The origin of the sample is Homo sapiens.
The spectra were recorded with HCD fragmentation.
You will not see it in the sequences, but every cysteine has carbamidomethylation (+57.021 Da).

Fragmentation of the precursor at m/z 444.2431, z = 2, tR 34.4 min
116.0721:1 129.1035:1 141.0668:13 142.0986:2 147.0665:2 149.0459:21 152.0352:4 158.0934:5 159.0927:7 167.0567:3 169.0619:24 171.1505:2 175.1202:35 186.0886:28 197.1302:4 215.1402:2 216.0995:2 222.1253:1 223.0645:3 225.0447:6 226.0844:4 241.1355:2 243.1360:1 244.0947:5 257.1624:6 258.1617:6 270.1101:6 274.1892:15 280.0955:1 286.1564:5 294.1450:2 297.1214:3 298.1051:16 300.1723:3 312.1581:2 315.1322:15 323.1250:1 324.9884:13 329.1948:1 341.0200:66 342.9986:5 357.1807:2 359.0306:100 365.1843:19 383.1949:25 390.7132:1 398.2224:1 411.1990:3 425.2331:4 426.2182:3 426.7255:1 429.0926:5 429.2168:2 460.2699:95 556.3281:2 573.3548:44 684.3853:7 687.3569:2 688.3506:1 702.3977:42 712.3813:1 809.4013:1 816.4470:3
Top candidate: ANEIWVR
ID confidence: 99%
PTMs: none
Formula: C40H62N12O11
Monoisotopic mass: 886.4661 Da
Error: +6.2 ppm
Matched intensity: 53%
Cleavages seen: 6 of 6
Species: Homo sapiens
Stretches of unproven order: none
Fragment ions: [(158.09, "a2"), (159.09, "Imm-W"), (169.06, "b2-NH3"), (175.12, "y1"), (186.09, "b2"), (215.14, "internal EI-CO"), (216.10, "internal NE-CO"), (226.08, "internal NE-H2O"), (243.14, "internal EI"), (244.09, "internal NE"), (257.16, "y2-NH3"), (258.16, "internal WV-CO"), (274.19, "y2"), (286.16, "internal WV"), (297.12, "b3-H2O"), (298.11, "b3-NH3"), (300.17, "internal IW"), (315.13, "b3"), (357.18, "internal NEI"), (429.22, "internal EIW"), (460.27, "y3"), (556.33, "y4-NH3"), (573.35, "y4"), (684.39, "y5-H2O"), (702.40, "y5"), (816.45, "y6")]